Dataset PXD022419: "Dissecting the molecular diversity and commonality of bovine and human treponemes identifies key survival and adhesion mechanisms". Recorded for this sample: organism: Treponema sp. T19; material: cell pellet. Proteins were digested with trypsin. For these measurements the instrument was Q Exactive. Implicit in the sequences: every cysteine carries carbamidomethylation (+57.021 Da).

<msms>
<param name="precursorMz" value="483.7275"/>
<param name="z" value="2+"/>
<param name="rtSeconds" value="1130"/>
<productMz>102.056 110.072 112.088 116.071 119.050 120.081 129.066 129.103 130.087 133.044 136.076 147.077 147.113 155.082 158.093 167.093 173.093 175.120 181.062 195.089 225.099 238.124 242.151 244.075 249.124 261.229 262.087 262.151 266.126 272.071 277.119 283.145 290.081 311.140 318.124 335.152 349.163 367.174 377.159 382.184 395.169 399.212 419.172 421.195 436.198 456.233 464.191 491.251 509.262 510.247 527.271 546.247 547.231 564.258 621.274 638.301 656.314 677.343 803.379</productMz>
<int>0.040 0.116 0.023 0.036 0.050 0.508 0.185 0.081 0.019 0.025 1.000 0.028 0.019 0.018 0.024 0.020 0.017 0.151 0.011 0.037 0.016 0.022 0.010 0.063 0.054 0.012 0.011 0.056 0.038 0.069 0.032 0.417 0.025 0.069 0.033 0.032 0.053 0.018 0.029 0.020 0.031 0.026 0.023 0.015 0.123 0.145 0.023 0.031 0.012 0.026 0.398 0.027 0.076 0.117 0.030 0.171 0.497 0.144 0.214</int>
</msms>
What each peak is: 136.08 imm(Y), 120.08 imm(F), 656.31 y6, 283.15 a2, 527.27 y5, 803.38 y7, 129.07 AG internal, 638.30 y6-H2O, 175.12 y1, 456.23 y4, 110.07 imm(H), 311.14 b2, 262.15 y2, 249.12 FE-CO internal, 102.06 imm(E), 266.13 AGH internal, 195.09 GH internal, 277.12 FE internal, 395.17 EAGH internal, 399.21 y3, 510.25 y5-NH3, 158.09 y1-NH3, 112.09 imm(R-NH3), 167.09 GH-CO internal, 382.18 y3-NH3, 225.10 HS internal, 509.26 y5-H2O
Call: YFEAGHSR
Probability correct: 99%
Competing matches: none close
Modifications: none
Elemental formula: C43H59N13O13
Calculated mass: 965.4355 Da
Matched intensity: 77%
Cleavages seen: 7 of 7
Protein match: 3-oxoacyl-[acyl-carrier-protein] synthase 2 (HMPREF9195_00445, A0AA87NNG3)
Position in protein: 121-128
Order taken from the database: none